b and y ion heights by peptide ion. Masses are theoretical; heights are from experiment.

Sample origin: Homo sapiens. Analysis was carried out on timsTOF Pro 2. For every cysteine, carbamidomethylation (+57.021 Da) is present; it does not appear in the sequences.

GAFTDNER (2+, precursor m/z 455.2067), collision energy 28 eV
[634.28 100] = y5
[533.23 68] = y4
[418.20 63] = y3
[377.18 60] = b4
[304.16 38] = y2
[781.35 36] = y6

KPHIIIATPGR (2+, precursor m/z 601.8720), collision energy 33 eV
[614.36 100] = y6
[727.45 73] = y7
[501.28 42] = y5
[977.59 35] = y9
[702.47 32] = b6
[1074.64 28] = y10
[840.53 26] = y8
[430.24 21] = y4
[874.55 19] = b8
[589.38 14] = b5
[329.19 13] = y3
[476.30 12] = b4
[363.21 12] = b3
[1028.63 6] = b10

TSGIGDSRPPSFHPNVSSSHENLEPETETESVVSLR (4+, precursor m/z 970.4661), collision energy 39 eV
[673.84 100] = y12 2+
[1267.09 77] = b24 2+
[1146.03 63] = b22 2+
[474.30 61] = y4
[890.49 59] = y8
[789.45 58] = y7
[825.41 54] = b16 2+
[375.24 52] = y3
[1019.54 52] = y9
[1270.61 52] = y23 2+
[660.40 51] = y6
[1346.68 40] = y12
[738.36 22] = y13 2+

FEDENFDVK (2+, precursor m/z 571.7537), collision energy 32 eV
[866.39 100] = y7
[751.36 93] = y6
[392.15 56] = b3
[277.12 52] = b2
[361.21 39] = y3
[995.43 36] = y8
[622.32 35] = y5
[521.19 34] = b4
[508.28 29] = y4

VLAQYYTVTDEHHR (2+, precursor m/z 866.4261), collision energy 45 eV
[994.47 100] = y8
[893.42 88] = y7
[794.35 77] = y6
[578.28 62] = y4
[1157.53 60] = y9
[1320.60 53] = y10
[412.26 39] = b4
[738.38 38] = b6
[839.43 36] = b7
[213.16 35] = b2
[312.18 34] = y2
[575.32 33] = b5
[284.20 31] = b3
[449.24 28] = y3
[938.50 24] = b8
[693.31 22] = y5
[1448.66 21] = y11
[1519.69 20] = y12
[1420.67 18] = b12

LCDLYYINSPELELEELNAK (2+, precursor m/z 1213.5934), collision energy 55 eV
[502.23 100] = b4
[332.19 65] = y3
[1142.52 42] = b9
[1187.62 41] = y10
[828.36 40] = b6
[574.32 38] = y5
[1058.57 38] = y9
[1368.61 33] = b11
[389.15 29] = b3
[445.28 28] = y4
[665.30 28] = b5
[1239.57 28] = b10
[703.36 27] = y6
[941.44 23] = b7
[816.45 14] = y7
[1284.67 5] = y11
[274.12 4] = b2

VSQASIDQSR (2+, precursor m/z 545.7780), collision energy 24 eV
[776.39 100] = y7
[262.15 74] = y2
[390.21 70] = y3
[618.32 66] = y5
[705.35 51] = y6
[991.48 33] = y9
[916.44 5] = b9
[505.24 4] = y4

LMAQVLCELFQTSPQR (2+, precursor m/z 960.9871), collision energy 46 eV
[656.38 100] = b6
[245.13 89] = b2
[716.37 75] = y6
[487.26 60] = y4
[543.30 59] = b5
[816.41 55] = b7
[1378.68 52] = y11
[1477.75 52] = y12
[588.31 49] = y5
[1265.59 41] = y10
[976.52 40] = y8
[863.44 40] = y7
[1105.56 38] = y9
[400.23 33] = y3
[945.45 28] = b8
[444.23 28] = b4
[1058.54 22] = b9
[1205.61 22] = b10

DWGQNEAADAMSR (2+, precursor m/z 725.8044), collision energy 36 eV
[721.33 100] = y7
[579.26 94] = y5
[393.19 80] = y3
[850.37 79] = y8
[650.29 71] = y6
[464.23 68] = y4
[302.11 65] = b2
[801.32 62] = b7
[1149.50 54] = y11
[1092.47 44] = y10
[487.19 42] = b4
[1058.42 33] = b10
[730.28 32] = b6
[964.42 25] = y9